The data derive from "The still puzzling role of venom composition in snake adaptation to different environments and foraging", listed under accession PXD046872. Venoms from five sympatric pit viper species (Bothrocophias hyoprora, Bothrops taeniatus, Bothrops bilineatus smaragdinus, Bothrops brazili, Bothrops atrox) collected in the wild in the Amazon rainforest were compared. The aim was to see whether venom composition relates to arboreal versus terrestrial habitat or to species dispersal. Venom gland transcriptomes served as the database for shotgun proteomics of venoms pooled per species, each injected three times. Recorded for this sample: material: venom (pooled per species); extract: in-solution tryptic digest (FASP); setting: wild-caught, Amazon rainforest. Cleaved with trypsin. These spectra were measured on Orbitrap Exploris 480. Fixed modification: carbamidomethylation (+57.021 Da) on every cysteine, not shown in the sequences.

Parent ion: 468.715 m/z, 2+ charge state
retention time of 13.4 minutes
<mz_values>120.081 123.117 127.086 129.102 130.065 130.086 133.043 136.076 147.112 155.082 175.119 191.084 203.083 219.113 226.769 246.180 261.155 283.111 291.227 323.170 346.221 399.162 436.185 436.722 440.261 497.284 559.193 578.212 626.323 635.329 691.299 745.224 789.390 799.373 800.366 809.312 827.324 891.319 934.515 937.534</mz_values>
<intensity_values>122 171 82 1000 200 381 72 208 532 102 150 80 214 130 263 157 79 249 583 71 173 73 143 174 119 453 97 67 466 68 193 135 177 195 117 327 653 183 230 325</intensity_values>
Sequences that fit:
  M(+15.99)YEGPAPR | 0.99
Molecular formula: C40H61N11O13S; Calculated mass: 935.4171 Da; Intensity explained: 20%; Cleavages seen: 5 of 7; Protein: BATXPDE1 (A0A1L8D6B7); Residues: 336-343; Observed mass: 935.415 Da; Termini: one end was not made by the enzyme
Assigned peaks:
626.323	y6
497.284	y5
283.111	a2
136.076	Imm-Y
789.390	y7
175.119	y1
440.261	y4